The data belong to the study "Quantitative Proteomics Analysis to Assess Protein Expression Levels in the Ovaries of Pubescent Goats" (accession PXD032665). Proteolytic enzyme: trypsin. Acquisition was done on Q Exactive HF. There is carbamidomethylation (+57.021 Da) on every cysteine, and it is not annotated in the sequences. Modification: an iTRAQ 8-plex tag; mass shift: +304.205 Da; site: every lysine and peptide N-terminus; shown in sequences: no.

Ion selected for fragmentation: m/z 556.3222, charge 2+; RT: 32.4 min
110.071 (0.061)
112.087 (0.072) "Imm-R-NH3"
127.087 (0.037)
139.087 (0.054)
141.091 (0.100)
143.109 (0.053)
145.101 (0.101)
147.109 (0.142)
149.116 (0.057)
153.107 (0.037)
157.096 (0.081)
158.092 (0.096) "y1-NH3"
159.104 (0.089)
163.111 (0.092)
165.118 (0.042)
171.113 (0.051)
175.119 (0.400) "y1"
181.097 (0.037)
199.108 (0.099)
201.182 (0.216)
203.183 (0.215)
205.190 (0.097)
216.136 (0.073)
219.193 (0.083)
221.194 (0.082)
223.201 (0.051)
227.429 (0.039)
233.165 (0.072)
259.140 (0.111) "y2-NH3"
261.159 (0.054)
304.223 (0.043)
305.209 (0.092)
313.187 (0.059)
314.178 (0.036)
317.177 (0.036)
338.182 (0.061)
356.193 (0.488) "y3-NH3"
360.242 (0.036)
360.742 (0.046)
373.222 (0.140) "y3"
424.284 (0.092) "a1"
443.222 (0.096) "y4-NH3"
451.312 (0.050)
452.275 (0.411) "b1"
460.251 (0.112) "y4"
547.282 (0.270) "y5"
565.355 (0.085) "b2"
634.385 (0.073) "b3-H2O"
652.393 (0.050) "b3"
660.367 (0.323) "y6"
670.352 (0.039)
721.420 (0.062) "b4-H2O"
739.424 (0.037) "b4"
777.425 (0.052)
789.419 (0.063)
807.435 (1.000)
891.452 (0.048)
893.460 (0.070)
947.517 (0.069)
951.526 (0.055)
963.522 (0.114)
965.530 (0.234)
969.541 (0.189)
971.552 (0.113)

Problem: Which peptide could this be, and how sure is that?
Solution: FISSPTR (fairly high, 95%)

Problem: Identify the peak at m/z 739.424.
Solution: Ion b4 is the peak at m/z 739.424: the first 4 residues (FISS), charge 1+.

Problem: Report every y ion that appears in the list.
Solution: y1, y3, y4, y5 and y6.